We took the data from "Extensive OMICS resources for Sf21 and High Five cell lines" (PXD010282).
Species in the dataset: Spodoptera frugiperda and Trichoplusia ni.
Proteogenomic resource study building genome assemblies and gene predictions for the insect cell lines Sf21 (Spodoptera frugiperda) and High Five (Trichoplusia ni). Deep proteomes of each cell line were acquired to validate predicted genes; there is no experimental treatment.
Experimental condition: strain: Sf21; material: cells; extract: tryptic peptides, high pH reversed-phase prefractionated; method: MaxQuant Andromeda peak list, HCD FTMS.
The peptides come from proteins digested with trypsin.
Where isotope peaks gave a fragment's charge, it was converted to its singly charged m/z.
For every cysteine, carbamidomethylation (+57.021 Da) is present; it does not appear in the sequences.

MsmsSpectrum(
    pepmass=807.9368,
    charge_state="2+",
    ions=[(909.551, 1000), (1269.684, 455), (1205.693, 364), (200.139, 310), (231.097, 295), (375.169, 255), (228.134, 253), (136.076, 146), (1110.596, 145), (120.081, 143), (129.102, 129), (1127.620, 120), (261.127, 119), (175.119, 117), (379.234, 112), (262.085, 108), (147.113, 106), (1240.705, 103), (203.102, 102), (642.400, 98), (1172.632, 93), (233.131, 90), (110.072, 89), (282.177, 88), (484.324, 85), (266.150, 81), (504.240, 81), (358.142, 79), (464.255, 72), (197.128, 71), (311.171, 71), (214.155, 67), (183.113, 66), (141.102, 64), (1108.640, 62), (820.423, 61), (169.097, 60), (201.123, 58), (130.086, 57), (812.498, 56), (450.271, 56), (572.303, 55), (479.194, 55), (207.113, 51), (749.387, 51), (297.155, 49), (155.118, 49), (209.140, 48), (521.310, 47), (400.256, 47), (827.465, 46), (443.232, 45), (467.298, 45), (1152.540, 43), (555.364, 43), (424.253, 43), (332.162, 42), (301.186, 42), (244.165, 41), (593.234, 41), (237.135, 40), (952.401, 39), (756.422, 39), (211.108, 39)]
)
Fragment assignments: y1+ = 175.12; y4+ = 484.32; y5+ = 555.36; y8+ = 812.50; y9+ = 909.55; y10+ = 1127.62; y11+ = 1240.71; b2+ = 228.13; b3+ = 375.17; y4-NH3+ = 467.30; y10-NH3+ = 1110.60; b2-NH3+ = 211.11; b3-CH4SO+ = 311.17; b3-NH3+ = 358.14; b4-CH4SO+ = 424.25; a2+ = 200.14; int M(ox)LW(diox) = 479.19; int NM(ox)LW(diox) = 593.23
Best match: INM(ox)LW(diox)PGLSAPVIR
Estimated confidence: 0.90
Calculated mass: 1613.8599 Da | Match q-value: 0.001 | Protein: Small ribosomal subunit protein uS5m (LOC118275607, A0A2H1WPZ6) | Precursor neutral mass: 1613.859 Da